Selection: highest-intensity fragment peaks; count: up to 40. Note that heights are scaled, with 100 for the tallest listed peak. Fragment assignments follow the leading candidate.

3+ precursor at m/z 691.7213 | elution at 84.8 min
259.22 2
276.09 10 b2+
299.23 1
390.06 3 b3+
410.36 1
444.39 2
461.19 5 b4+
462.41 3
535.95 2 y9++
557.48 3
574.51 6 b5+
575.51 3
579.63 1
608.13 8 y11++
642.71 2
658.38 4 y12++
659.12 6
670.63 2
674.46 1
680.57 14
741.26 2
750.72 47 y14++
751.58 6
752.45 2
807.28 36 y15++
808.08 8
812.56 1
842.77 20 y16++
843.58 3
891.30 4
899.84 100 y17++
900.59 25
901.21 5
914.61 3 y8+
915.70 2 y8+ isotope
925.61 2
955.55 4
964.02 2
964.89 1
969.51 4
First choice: FQNAIIATGSRPIELPAFK
Posterior probability: 0.99
Runners-up: nothing close
Modified residues: none; Formula: C96H153N25O26; Monoisotopic mass: 2072.1419 Da; Explained intensity: 68%; Backbone bonds with an ion: 8 of 18; Protein: Dihydrolipoyl dehydrogenase (HNR31_000918, A0A7W0BXL3); Position in protein: 140-158; Organism: Thermaerobacillus caldiproteolyticus

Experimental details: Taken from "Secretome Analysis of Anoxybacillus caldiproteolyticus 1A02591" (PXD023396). The sample was obtained from Thermaerobacillus caldiproteolyticus. Conditions of this sample: strain: 1A02591; material: culture supernatant (secretome); medium: casein medium (0.3% casein, 0.2% yeast extract, artificial seawater, pH 7.5); time: 12 h growth at 55°C; extract: TCA/acetone precipitated proteins, trypsin digest; genome: JAEILW000000000. The proteins were cleaved with trypsin. Setup: LTQ Orbitrap Elite, CID. Low-resolution MS/MS; allow 0.5 m/z on fragment masses.